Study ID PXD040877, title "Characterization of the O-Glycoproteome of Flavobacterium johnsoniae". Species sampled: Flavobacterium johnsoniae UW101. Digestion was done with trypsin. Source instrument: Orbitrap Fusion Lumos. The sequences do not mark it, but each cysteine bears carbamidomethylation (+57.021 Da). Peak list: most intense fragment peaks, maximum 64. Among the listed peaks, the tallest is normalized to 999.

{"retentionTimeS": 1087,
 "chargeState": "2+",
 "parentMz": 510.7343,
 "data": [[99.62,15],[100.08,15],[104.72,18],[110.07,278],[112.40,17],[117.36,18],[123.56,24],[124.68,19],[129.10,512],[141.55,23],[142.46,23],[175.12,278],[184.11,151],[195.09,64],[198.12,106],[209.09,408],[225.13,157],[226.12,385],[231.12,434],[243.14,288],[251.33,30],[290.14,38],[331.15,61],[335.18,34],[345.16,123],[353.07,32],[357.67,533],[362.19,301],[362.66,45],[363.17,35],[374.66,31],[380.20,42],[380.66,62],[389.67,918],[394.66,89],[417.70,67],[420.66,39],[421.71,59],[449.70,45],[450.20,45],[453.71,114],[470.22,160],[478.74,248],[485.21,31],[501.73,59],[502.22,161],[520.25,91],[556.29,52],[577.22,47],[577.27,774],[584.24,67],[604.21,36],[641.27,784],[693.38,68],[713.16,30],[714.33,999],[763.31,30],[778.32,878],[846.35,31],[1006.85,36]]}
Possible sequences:
  NKHGFM(+15.99)DR (99%)
Calculated monoisotopic mass: 1019.4607 Da
Share of listed intensity explained: 72%
Bond coverage: 6 of 7
Precursor neutral mass: 1019.454 Da
Order taken from the database: F5-M6
Assigned peaks: 110.07: Imm-H | 175.12: y(1) | 195.09: internal HG | 225.13: b(2)-H2O | 226.12: b(2)-NH3 | 243.14: b(2) | 290.14: y(2) | 357.67: y(6)-CH4SO^2 | 362.19: b(3)-H2O | 363.17: b(3)-NH3 | 380.20: b(3) | 380.66: y(6)-H2O^2 | 389.67: y(6)^2 | 421.71: y(7)-CH4SO^2 | 453.71: y(7)^2 | 478.74: parent-CH4SO^2 | 501.73: parent-H2O^2 | 502.22: parent-NH3^2 | 520.25: y(4)-CH4SO | 577.27: y(5)-CH4SO | 584.24: y(4) | 641.27: y(5) | 714.33: y(6)-CH4SO | 778.32: y(6) | 846.35: b(7)